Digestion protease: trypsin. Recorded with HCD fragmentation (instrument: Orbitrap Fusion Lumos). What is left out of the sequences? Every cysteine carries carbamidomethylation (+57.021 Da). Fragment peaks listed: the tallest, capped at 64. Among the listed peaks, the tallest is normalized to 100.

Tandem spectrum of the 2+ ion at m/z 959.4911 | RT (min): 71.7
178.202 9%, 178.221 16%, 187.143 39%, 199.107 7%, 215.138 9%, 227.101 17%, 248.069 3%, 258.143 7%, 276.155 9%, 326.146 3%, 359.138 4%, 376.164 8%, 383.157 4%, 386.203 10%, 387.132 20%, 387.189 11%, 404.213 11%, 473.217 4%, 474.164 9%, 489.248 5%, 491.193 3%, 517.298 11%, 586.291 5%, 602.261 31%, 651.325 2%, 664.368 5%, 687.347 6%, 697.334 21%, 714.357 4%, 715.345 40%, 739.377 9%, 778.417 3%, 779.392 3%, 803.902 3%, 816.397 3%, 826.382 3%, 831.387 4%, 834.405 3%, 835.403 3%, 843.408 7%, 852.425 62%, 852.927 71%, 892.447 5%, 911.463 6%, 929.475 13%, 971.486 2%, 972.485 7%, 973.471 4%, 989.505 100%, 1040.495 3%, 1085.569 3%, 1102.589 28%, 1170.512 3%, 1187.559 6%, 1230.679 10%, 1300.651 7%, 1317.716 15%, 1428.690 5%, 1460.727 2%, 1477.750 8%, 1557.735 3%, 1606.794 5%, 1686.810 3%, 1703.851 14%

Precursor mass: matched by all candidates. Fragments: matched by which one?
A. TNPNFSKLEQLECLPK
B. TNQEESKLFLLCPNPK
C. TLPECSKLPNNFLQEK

Answer: C (TLPECSKLPNNFLQEK).

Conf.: firm, 99%
Ions assigned:
ion	m/z
y2	276.16
y3	404.21
y4	517.30
y5	664.37
y6	778.42
y7	892.45
y8	989.51
y9	1102.59
y10	1230.68
y11	1317.72
y12	1477.75
y12^2	739.38
y13	1606.79
y13^2	803.90
y14	1703.85
y14^2	852.43
b2	215.14
b7	816.40
b8	929.48
y2-H2O	258.14
y3-H2O	386.20
y3-NH3	387.19
y8-H2O	971.49
y8-NH3	972.49
y9-NH3	1085.57
y12-NH3	1460.73
y14-NH3	1686.81
y14-H2O^2	843.41
b8-H2O	911.46
a2	187.14
int. PE-CO	199.11
int. PE	227.10
int. CS	248.07
int. PNN	326.15
int. CSK	376.16
int. PEC	387.13
int. PNNF	473.22
int. PECS	474.16
int. CSKL	489.25
int. PECSK	602.26
int. PNNFLQ	714.36
int. PECSKL	715.35
y14^2 iso1	852.93